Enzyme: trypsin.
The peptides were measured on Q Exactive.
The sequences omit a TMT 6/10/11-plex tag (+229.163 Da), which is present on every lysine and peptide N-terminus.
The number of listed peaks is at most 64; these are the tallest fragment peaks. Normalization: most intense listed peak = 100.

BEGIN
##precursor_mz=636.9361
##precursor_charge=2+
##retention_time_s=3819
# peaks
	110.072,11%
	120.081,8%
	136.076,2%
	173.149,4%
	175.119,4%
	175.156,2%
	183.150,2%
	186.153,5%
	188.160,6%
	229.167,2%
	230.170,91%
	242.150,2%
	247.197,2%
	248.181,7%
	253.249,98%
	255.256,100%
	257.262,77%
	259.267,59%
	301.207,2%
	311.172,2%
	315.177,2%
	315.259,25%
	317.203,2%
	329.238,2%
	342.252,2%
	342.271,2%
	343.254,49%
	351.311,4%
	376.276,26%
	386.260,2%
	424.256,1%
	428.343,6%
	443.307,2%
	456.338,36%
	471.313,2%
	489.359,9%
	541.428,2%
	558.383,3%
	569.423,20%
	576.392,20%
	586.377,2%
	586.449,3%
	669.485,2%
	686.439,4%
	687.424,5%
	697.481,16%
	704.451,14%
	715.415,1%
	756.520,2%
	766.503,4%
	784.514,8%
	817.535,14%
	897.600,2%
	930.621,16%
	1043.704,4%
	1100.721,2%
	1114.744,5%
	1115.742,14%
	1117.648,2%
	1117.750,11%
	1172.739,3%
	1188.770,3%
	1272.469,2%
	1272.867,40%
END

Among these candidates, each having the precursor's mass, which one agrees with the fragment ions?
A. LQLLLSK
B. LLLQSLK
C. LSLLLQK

Answer: B, LLLQSLK.

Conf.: confident, 98%
Fragment annotation:
230.170 tag ion
343.254 b1
1272.867 precursor
456.338 b2
376.276 y1
315.259 a1
569.423 b3
576.392 y3
697.481 b4
930.621 y6
704.451 y4
817.535 y5
489.359 y2
784.514 b5
428.343 a2
687.424 y4-NH3
686.439 y4-H2O
766.503 b5-H2O
558.383 y3-H2O
541.428 a3
669.485 a4
756.520 a5
897.600 b6